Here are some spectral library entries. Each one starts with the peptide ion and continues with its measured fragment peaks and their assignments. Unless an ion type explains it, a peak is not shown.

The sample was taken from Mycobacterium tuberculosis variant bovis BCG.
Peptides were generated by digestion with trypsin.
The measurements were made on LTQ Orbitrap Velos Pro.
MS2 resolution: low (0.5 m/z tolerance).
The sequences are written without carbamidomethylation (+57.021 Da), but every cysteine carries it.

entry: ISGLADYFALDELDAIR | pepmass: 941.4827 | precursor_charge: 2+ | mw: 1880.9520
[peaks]
359.25 (11) (y_3)
474.27 (24) (y_4)
539.41 (7) (b_6-H2O)
557.41 (9) (b_6)
587.42 (16) (y_5)
702.42 (9) (b_7-H2O)
716.45 (36) (y_6)
717.46 (7) (y_6 isotope)
720.39 (19) (b_7)
831.45 (96) (y_7)
832.41 (29) (y_7 isotope)
849.50 (11) (b_8-H2O)
867.50 (29) (b_8)
868.49 (9) (b_8 isotope)
920.51 (20) (b_9-H2O)
1015.57 (100) (y_9)
1016.54 (28) (y_9 isotope)
1051.49 (25) (b_10)
1162.69 (82) (y_10)
1163.63 (35) (y_10 isotope)
1166.74 (12) (b_11)
1295.67 (7) (b_12)
1325.77 (38) (y_11)
1326.80 (21) (y_11 isotope)
1408.78 (9) (b_13)
1440.75 (44) (y_12)
1441.73 (21) (y_12 isotope)
1511.90 (26) (y_13)
1512.85 (17) (y_13 isotope)
1707.95 (14) (b_16)
1708.84 (11) (b_16 isotope)
Confidence in the match: confident

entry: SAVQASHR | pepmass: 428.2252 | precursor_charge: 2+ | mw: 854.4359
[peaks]
131.08 (6) (a_2)
159.06 (12) (b_2)
175.12 (10) (y_1)
258.15 (19) (b_3)
290.90 (23) (y_5-H2O^2)
299.68 (15) (y_5^2)
312.22 (12) (y_2)
349.29 (98) (y_6^2)
368.28 (3) (b_4-H2O)
384.89 (24) (y_7^2)
399.23 (45) (y_3)
400.26 (6) (y_3 isotope)
419.09 (32) (precursor-H2O^2)
457.24 (6) (b_5)
470.30 (91) (y_4)
471.27 (15) (y_4 isotope)
580.30 (4) (y_5-H2O)
581.32 (8) (y_5-NH3)
598.33 (100) (y_5)
599.31 (21) (y_5 isotope)
663.32 (4) (b_7-H2O)
681.35 (7) (b_7)
697.40 (24) (y_6)
698.38 (8) (y_6 isotope)
Confidence in the match: confident

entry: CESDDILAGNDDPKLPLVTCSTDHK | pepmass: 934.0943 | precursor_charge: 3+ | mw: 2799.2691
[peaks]
579.41 (6) (y_10^2)
607.16 (7) (b_5)
702.21 (9) (b_6-H2O or b_13^2)
720.27 (7) (b_6)
748.60 (100) (y_13^2)
833.30 (10) (b_7)
848.32 (9) (y_7)
948.80 (8) (y_17^2)
975.69 (8) (y_18-H2O^2)
984.71 (28) (y_18^2)
1041.31 (45) (y_19^2)
1097.76 (11) (y_20^2)
1098.47 (6) (b_20-H2O^2)
1155.38 (13) (y_21^2)
1157.54 (24) (y_10)
1158.59 (16) (y_10 isotope)
1212.66 (14) (y_22^2)
1256.30 (46) (y_23^2)
1259.32 (7) (b_23^2)
1270.65 (6) (y_11)
1305.55 (22) (b_12)
1306.50 (13) (b_12 isotope)
1495.77 (13) (y_13)
1496.82 (7) (y_13 isotope)
Confidence in the match: confident

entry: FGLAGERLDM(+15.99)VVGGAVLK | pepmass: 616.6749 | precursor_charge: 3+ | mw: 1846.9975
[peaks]
205.13 (3) (b_2)
318.10 (9) (b_3)
361.27 (5) (a_4)
389.16 (8) (b_4)
480.41 (5) (b_9^2)
487.36 (5) (y_5)
544.39 (42) (y_6)
545.39 (13) (y_6 isotope)
548.76 (10) (y_16^3)
553.92 (18) (b_10^2)
603.49 (25) (b_11^2)
643.46 (21) (y_7)
644.51 (6) (y_7 isotope)
653.04 (12) (b_12^2)
681.30 (3) (b_13^2)
730.61 (100) (y_14^2)
742.51 (6) (y_8)
766.13 (93) (y_15^2)
822.63 (24) (y_16^2)
851.23 (20) (y_17^2)
Confidence in the match: confident

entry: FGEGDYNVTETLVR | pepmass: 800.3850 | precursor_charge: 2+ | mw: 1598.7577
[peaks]
387.23 (5) (y_3)
470.19 (5) (y_4-H2O)
488.24 (30) (y_4 or b_5-H2O)
506.16 (14) (b_5)
617.36 (22) (y_5)
651.30 (5) (b_6-H2O)
669.19 (8) (b_6)
698.43 (8) (y_12^2)
700.38 (5) (y_6-H2O)
718.38 (100) (y_6)
719.36 (16) (y_6 isotope)
726.92 (9) (y_13^2)
765.26 (36) (b_7-H2O)
791.51 (13) (precursor-H2O^2)
817.45 (30) (y_7)
818.45 (7) (y_7 isotope)
864.29 (7) (b_8-H2O)
865.32 (15) (b_8-NH3)
882.33 (24) (b_8)
883.42 (4) (b_8 isotope)
931.49 (50) (y_8)
932.59 (14) (y_8 isotope)
966.40 (4) (b_9-NH3)
1094.56 (52) (y_9)
1095.56 (16) (y_9 isotope)
1112.48 (6) (b_10)
1209.57 (10) (y_10)
1266.60 (23) (y_11)
1267.57 (11) (y_11 isotope)
1425.62 (5) (b_13)
Confidence in the match: confident